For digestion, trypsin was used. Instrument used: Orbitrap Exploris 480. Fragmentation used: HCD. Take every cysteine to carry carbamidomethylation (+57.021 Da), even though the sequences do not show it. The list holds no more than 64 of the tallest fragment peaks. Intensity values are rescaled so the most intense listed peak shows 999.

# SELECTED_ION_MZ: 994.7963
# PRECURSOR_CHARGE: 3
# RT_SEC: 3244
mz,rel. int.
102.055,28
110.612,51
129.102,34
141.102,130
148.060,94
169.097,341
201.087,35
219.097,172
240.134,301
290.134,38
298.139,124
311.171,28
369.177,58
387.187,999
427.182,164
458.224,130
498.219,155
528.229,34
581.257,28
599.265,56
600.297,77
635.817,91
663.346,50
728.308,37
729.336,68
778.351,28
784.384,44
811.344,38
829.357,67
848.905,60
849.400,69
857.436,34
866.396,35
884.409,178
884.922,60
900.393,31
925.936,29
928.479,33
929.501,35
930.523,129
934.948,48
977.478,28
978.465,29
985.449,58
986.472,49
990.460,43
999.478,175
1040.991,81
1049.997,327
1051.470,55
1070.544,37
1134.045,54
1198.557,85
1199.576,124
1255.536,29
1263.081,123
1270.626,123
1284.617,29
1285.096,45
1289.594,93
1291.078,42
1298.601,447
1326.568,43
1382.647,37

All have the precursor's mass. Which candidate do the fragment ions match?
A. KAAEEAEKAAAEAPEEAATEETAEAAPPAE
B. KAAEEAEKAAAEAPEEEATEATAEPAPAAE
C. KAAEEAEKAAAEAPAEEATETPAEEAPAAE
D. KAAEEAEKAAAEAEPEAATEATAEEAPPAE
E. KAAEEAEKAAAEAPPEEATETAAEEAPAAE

Result: C, KAAEEAEKAAAEAPAEEATETPAEEAPAAE.

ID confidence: confident
Peak identities: {"y1": 148.06, "y2": 219.10, "y3": 290.13, "y4": 387.19, "y5": 458.22, "y10": 985.45, "b6": 600.30, "b7": 729.34, "b8": 857.44, "b9": 928.48, "b11": 1070.54, "b13": 1270.63, "b13++": 635.82, "b16++": 784.38, "b17++": 848.91, "b19++": 934.95, "b20++": 999.48, "b21++": 1050.00, "b23++": 1134.05, "b24++": 1198.56, "b25++": 1263.08, "b26++": 1298.60, "b28++": 1382.65, "y2-H2O": 201.09, "y4-H2O": 369.18, "y9-H2O": 866.40, "b19-H2O++": 925.94, "b20-H2O++": 990.46, "b21-H2O++": 1040.99, "b26-H2O++": 1289.59, "int AP-CO": 141.10, "int AP": 169.10, "int APA": 240.13, "int EAP": 298.14, "int APAA": 311.17, "int PAEE": 427.18, "int PAEEA": 498.22, "int PAEEAT": 599.27, "imm E": 102.06, "b17++ 13C": 849.40}